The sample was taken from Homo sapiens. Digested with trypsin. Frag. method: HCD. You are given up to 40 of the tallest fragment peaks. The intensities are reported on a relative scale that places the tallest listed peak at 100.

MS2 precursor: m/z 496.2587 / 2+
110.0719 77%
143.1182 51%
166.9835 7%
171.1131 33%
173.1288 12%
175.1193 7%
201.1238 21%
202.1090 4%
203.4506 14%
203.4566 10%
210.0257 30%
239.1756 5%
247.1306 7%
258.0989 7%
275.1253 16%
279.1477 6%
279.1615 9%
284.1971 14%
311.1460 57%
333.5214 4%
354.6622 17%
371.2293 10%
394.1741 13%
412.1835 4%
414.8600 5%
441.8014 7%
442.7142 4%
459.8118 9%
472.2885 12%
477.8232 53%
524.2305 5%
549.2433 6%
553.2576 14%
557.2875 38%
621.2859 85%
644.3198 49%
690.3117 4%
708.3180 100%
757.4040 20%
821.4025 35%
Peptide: GLISPM(ox)MAR, probability 50%; alternatively GLISPMM(ox)AR, probability 45%
Neutral mass: 990.503 Da
What each peak is for the first candidate: 708.32 is y6+ | 621.29 is y5+ | 311.15 is y5++ | 143.12 is a2+ | 644.32 is y6-CH4SO+ | 557.29 is y5-CH4SO+ | 821.40 is y7+ | 171.11 is b2+ | 201.12 is int IS | 757.40 is y7-CH4SO+ | 354.66 is y6++ | 284.20 is b3+ | 173.13 is int IS-CO | 371.23 is b4+ | 175.12 is y1+ | 279.15 is y5-CH4SO++ | 524.23 is y4+ | 690.31 is y6-H2O+